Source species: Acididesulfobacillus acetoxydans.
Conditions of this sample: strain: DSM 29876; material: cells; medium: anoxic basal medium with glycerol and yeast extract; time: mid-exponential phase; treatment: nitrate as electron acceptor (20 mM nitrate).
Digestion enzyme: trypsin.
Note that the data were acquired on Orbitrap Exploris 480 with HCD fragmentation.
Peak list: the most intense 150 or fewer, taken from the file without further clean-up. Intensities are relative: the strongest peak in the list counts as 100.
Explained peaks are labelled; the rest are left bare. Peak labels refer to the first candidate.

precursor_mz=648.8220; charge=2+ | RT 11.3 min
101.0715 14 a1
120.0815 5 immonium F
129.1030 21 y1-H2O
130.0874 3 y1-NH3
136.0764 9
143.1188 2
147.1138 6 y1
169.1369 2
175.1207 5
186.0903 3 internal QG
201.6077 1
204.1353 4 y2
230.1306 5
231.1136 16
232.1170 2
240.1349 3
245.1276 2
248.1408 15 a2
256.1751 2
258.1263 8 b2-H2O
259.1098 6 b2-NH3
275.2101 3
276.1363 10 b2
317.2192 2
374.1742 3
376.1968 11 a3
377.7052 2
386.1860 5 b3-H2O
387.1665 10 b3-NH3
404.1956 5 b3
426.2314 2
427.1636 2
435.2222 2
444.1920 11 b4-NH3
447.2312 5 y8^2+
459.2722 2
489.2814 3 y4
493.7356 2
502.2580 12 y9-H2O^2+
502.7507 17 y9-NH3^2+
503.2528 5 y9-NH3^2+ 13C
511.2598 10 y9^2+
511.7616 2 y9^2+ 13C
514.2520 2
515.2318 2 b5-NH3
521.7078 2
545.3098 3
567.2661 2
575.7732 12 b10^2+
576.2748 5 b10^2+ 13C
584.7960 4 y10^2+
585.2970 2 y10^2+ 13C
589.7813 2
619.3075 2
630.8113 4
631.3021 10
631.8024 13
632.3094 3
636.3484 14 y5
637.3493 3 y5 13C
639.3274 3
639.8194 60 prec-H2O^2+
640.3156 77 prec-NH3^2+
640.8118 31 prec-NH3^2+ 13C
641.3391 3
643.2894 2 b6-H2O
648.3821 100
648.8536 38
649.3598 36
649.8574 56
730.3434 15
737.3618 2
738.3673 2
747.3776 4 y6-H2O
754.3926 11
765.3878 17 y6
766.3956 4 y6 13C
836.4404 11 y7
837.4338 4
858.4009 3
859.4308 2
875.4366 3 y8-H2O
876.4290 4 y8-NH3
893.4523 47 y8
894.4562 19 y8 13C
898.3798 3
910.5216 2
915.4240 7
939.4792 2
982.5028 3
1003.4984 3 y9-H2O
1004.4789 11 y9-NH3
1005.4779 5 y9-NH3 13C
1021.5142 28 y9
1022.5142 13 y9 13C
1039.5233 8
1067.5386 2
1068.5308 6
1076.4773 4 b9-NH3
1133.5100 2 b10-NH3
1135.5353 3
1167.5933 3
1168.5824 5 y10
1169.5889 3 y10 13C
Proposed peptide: QFQGAEFREGK
Match probability: 0.99
PTMs: none
Elemental formula: C57H85N17O18
From protein: 2-amino-4-ketopentanoate thiolase (DEACI_0847, A0A8S0Y212)
Position in protein: 11-21
Measured neutral mass: 1295.629 Da
Stretches of unproven order: R8-E9